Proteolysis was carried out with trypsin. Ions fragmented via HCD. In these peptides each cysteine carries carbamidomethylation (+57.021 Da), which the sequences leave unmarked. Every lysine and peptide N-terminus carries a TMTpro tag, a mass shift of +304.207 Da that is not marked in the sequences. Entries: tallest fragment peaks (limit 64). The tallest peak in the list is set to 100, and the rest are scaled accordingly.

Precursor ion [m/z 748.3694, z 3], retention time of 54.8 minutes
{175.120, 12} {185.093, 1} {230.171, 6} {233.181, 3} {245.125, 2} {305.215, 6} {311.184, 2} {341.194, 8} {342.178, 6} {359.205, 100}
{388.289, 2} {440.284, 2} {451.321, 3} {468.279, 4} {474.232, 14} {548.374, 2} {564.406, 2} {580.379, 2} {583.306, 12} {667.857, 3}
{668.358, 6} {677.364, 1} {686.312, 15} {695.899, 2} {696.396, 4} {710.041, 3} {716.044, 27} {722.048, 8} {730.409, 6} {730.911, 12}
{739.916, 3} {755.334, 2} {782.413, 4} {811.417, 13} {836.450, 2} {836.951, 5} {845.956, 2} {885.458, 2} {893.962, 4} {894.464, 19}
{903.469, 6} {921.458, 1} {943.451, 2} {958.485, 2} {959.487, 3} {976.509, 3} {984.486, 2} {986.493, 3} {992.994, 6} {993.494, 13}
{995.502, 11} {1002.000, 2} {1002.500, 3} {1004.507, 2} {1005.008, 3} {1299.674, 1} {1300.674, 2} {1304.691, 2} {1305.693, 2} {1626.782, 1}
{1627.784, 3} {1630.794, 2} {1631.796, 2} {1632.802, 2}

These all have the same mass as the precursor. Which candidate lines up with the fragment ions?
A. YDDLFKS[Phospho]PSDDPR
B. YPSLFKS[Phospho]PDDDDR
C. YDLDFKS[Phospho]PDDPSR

C. Matched b and y ions by option: 7 for A, 2 for B and 10 for C.

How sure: near certain, 99%
Labelled peaks:
175.120 → y1
185.093 → PS internal
245.125 → y2-NH3
305.215 → whole tag
341.194 → y3-H2O
342.178 → y3-NH3
359.205 → y3
440.284 → a1
468.279 → b1
474.232 → y4
580.379 → FK internal
583.306 → b2
667.857 → y9-H3PO4²⁺
686.312 → y6
695.899 → b6²⁺
696.396 → b3
730.409 → b7-H3PO4²⁺
755.334 → y7-H3PO4
811.417 → b4
836.450 → b9-H3PO4²⁺
893.962 → b10-H3PO4²⁺
958.485 → b5